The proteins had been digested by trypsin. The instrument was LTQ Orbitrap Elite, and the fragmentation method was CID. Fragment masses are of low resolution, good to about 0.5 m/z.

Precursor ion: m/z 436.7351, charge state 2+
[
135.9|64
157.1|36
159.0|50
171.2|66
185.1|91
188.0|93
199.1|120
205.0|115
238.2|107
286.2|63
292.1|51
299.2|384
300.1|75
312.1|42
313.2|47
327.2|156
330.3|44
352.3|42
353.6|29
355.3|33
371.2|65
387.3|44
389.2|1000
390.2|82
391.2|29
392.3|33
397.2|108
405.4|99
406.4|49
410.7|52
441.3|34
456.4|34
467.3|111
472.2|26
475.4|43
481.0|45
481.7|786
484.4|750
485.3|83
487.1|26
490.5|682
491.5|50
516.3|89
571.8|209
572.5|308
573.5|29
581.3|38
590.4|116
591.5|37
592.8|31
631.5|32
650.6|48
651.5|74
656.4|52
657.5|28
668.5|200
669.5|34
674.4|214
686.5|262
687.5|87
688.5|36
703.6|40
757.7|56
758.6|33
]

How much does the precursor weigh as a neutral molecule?
871.456 Da = 2 × (m/z − 1.00728).

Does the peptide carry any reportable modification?
Yes, record carbamylation on K4.

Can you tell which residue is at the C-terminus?
That is tryptophan (W).

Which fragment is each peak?
y1 +W 205.0
y2 +S 292.1
y3 +P 389.2
y5 +NK[Carbamyl] 674.4
b2 +VV 199.1
b3 +N 313.2
b4 +K[Carbamyl] 484.4
b5 +P 581.3
b6 +S 668.5
y3-H2O 371.2
y5-H2O 656.4
b4-NH3 467.3
a2 171.2
imm. W 159.0
y3 iso1 390.2
b4 iso1 485.3
y5-H2O iso1 657.5
b6 iso1 669.5

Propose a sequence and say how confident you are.
VVNK[Carbamyl]PSW (confidence 90%)

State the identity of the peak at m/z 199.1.
Ion b2 is the peak at m/z 199.1: the first 2 residues (VV), charge 1+.

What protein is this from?
Peroxidase (CFC21_109610, A0A9R1ND05, Triticum aestivum), residues 316 to 322 (shared; other genes: 2).